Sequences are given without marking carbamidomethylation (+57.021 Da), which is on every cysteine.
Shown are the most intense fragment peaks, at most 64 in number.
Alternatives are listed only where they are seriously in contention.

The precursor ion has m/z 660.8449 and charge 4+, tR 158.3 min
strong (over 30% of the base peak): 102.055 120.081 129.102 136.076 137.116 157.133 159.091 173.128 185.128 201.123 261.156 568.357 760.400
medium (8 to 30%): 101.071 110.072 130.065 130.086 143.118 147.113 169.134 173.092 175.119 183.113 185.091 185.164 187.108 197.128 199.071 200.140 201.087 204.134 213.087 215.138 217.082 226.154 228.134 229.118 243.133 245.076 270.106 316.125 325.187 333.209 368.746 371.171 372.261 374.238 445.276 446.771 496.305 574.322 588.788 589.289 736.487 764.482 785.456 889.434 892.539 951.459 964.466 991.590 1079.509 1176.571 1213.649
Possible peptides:
#1 VLRAQPVQVAEGSEPDGFWEALGGK - near certain, 99%
PTMs: none | Formula: C118H182N32O37 | Mass error: +6.1 ppm | Share of listed intensity explained: 50% | Protein: Gelsolin (GSN, P06396) | Residues the ladder does not order: V1-Q5, A10-E14, D16-F18
Peak assignments: Q immonium = 101.071, E immonium = 102.055, F immonium = 120.081, y1-18 = 129.102, y1-17 = 130.086, y1 = 147.113, W immonium = 159.091, a2 = 185.164, y2-17 = 187.108, y2 = 204.134, internal-LGG = 228.134, y3 = 261.156, internal-PDG = 270.106, internal-QPV = 325.187, b6(2+) = 333.209, y4 = 374.238, y5 = 445.276, b8(2+) = 446.771, b9(2+) = 496.305, b5 = 568.357, y6 = 574.322, y11(2+) = 588.788, y11(2+) M+1 = 589.289, a7 = 736.487, y7 = 760.400, b7 = 764.482, b8 = 892.539, y10 = 1079.509, y11 = 1176.571

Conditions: Species sampled: Homo sapiens. Conditions of this sample: material: breast tumour tissue (FFPE) spiked with super-SILAC mix. Protein digestion was performed with trypsin. Tandem mass spectra were obtained by HCD.